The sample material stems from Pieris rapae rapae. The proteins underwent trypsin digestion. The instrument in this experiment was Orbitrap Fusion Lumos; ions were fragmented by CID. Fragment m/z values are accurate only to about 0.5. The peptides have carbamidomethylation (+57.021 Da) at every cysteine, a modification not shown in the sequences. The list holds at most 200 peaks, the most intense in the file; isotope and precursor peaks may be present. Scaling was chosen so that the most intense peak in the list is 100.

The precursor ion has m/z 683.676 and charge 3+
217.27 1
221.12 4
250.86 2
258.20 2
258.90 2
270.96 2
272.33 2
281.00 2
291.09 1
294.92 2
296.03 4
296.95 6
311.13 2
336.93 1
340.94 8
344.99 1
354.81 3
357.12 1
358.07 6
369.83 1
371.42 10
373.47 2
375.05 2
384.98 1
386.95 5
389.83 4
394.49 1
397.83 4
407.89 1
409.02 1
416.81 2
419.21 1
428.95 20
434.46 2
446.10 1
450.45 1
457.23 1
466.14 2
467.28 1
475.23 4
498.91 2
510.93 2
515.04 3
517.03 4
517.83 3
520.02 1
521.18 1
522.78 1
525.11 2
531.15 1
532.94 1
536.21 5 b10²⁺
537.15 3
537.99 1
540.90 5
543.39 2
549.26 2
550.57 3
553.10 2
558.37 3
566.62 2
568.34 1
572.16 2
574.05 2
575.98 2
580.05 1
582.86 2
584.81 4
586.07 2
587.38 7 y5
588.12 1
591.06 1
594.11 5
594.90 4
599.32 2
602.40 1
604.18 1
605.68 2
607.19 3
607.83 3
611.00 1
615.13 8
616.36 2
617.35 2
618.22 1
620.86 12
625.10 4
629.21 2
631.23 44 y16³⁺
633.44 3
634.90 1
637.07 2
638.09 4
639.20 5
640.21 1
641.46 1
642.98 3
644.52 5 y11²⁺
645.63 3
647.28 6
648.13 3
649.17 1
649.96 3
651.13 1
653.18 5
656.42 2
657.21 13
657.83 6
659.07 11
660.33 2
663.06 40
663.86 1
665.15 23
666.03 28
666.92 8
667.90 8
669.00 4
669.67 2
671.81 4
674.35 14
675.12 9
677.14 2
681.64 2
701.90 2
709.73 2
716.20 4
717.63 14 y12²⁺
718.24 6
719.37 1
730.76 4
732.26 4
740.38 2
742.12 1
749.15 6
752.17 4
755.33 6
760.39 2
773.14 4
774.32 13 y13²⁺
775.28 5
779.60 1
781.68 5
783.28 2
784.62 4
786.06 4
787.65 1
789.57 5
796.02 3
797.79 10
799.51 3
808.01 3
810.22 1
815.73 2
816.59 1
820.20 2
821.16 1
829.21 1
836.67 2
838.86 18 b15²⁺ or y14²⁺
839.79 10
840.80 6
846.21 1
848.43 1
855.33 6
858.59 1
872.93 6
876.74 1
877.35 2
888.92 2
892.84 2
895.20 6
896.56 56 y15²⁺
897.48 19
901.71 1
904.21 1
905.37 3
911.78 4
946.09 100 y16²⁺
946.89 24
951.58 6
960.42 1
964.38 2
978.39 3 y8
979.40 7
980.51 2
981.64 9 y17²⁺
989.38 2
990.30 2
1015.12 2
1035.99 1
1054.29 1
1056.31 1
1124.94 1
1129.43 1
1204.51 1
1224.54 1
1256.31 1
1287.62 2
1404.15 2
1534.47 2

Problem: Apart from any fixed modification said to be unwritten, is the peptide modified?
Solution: None.

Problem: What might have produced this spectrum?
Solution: SAVDELFHATDFEDVILK (99%)

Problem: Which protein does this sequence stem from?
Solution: Bacterial surface antigen (D15) domain-containing protein (PIBRA_LOCUS10334, A0A9P0XDC9, Pieris brassicae), residues 64 to 81; it is shared, with other genes numbering 1.

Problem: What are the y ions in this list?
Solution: y5, y8, y11, y12, y13, y15, y16 and y17.

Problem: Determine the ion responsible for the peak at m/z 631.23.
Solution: That's y16³⁺ at m/z 631.23, in other words the last 16 residues (VDELFHATDFEDVILK), charge 3+.